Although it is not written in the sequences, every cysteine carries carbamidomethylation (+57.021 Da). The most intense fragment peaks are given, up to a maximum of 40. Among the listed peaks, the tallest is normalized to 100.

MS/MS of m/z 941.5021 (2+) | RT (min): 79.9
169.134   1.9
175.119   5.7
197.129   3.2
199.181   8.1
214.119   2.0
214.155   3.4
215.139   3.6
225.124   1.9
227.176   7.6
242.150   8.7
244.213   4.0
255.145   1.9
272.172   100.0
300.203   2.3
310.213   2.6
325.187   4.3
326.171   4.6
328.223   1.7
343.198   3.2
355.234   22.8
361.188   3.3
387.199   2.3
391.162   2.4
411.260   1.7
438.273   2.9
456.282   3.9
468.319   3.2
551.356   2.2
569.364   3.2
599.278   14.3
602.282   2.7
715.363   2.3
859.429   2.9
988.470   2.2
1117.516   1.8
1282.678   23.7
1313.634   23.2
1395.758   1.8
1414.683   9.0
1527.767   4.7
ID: LLQITPVEEFIPDDPR, probability 0.99
Modifications: none
Chemical formula: C86H136N20O27
Calculated mass: 1880.9884 Da
Intensity explained: 84%
Source protein: Meiotic recombination repair protein (EHI_164070, C4MBP0)
Position in protein: 160-175
Matched peaks: 169.134: PV-CO internal | 175.119: y1 | 197.129: PV internal | 199.181: a2 | 214.155: LQ-CO internal | 215.139: IT internal | 227.176: b2 | 242.150: LQ internal | 255.145: y2-NH3 | 272.172: y2 | 325.187: QIT-H2O internal | 326.171: PVE internal | 343.198: QIT internal | 355.234: b3 | 387.199: y3 | 411.260: ITPV internal | 456.282: LQIT internal | 468.319: b4 | 551.356: b5-H2O | 569.364: b5 | 599.278: y5 | 602.282: PVEEF internal | 715.363: PVEEFI internal | 859.429: y7 | 988.470: y8 | 1117.516: y9 | 1313.634: y11 | 1414.683: y12 | 1527.767: y13

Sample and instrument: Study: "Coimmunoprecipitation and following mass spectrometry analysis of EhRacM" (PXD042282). Origin (species): Entamoeba histolytica HM-1:IMSS. Sample details: strain: HM-1:IMSS; material: trophozoites; genotype: HA-EhRacM overexpression; treatment: DSP crosslinking; medium: BIS medium; extract: anti-HA co-immunoprecipitation eluate. Digestion: trypsin. Acquisition instrument: Orbitrap Fusion Lumos.